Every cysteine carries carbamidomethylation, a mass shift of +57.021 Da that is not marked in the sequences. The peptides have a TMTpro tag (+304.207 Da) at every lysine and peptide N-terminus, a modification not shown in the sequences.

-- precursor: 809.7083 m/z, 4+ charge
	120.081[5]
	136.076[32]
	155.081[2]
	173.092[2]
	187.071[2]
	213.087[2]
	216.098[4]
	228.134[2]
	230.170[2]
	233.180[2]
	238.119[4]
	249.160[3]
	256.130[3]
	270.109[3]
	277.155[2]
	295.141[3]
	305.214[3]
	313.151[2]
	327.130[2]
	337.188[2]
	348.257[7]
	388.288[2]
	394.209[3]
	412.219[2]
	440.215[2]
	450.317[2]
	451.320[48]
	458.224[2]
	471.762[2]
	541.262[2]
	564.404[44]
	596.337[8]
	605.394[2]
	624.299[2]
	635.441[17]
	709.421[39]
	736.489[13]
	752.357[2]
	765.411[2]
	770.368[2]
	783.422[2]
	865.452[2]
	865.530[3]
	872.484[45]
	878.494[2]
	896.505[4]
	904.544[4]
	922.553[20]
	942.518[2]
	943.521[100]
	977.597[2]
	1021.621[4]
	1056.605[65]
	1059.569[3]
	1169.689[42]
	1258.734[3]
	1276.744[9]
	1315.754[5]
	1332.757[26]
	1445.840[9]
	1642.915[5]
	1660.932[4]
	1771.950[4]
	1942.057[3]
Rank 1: AGYLYALLYLNTEIGPGTVGETAIK
Estimated probability: 0.99
Chemical formula: C138[13C]14H241N29[15N]4O43
Precursor mass error: +0.1 ppm
Bonds covered: 17 of 24
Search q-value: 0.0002
Stretches of unproven order: A1-Y3, N11-T12, E13-G15, P16-T18
Ion assignments:
mz,ion
136.08,immonium Y
155.08,int GP
173.09,int TA
187.07,int GE
216.10,int NT
228.13,int LN
238.12,int PGT-H2O
249.16,int YL-CO
256.13,int PGT
277.16,int YL
305.21,whole tag
313.15,int GPGT
348.26,a1
412.22,int PGTVG
451.32,y1
458.22,int LNTE
541.26,int PGTVGE
564.40,y2
596.34,b3
635.44,y3
709.42,b4
736.49,y4
865.53,y5
872.48,b5
904.54,y6-H2O
922.55,y6
943.52,b6
1021.62,y7
1056.61,b7
1169.69,b8
1258.73,y10-H2O
1276.74,y10
1315.75,y11-H2O
1332.76,b9
1445.84,b10
1642.92,b12-H2O
1660.93,b12
1771.95,b13-H2O
1942.06,b15-H2O

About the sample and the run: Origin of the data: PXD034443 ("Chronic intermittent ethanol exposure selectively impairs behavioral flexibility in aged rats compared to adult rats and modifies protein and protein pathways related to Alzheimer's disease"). Sample organism: Rattus norvegicus. Sample conditions: material: hippocampus; time: aged (70 weeks old at start); tmt mix: ethanol gavage and water gavage rats; fraction: 20. Proteins were digested with trypsin. Run on Q Exactive HF.